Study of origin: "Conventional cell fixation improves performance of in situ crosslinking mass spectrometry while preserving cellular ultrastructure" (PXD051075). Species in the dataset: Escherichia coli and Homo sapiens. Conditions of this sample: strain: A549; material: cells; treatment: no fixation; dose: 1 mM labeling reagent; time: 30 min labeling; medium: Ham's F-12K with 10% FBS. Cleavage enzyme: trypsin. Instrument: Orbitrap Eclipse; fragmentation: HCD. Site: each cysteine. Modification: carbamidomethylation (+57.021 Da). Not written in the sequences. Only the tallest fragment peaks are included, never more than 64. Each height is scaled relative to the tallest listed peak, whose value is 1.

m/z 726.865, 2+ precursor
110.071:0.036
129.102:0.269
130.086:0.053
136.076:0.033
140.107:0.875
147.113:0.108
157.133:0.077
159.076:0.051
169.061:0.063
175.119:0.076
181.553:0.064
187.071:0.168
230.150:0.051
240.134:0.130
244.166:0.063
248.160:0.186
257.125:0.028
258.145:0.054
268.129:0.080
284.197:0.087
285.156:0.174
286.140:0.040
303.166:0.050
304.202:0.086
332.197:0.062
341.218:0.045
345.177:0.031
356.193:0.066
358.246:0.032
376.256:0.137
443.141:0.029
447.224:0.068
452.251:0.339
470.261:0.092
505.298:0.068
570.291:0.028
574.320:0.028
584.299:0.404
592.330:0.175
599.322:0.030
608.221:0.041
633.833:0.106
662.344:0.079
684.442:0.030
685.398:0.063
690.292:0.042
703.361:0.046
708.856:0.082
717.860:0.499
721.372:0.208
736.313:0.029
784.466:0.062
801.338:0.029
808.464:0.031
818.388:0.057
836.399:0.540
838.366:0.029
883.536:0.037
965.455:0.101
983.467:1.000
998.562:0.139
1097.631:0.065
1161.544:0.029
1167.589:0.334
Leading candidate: EGVK(prop)FDESEKTK, probability 0.90
PTMs: propionylation on K4; Monoisotopic mass: 1451.7144 Da; Share of listed intensity explained: 70%; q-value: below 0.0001; Protein match: Endoplasmin (HSP90B1, P14625); Protein positions: 594-605; Taxon: Homo sapiens
Peak assignments:
  129.10 y1-H2O
  130.09 y1-NH3
  147.11 y1
  159.08 a2
  169.06 b2-H2O
  187.07 b2
  230.15 y2-H2O
  248.16 y2
  258.15 a3
  268.13 b3-H2O
  284.20 int VK(prop)
  286.14 b3
  304.20 int K(prop)F-CO
  332.20 int K(prop)F
  341.22 int GVK(prop)
  345.18 int SEK
  358.25 y3-H2O
  376.26 y3
  447.22 int K(prop)FD
  452.25 b4-H2O
  470.26 b4
  505.30 y4
  574.32 y5-H2O
  584.30 y9^2
  592.33 y5
  599.32 b5-H2O
  633.83 y10^2
  662.34 y11^2
  703.36 y6-H2O
  717.86 prec-H2O^2
  721.37 y6
  818.39 y7-H2O
  836.40 y7
  965.46 y8-H2O
  983.47 y8
  1167.59 y9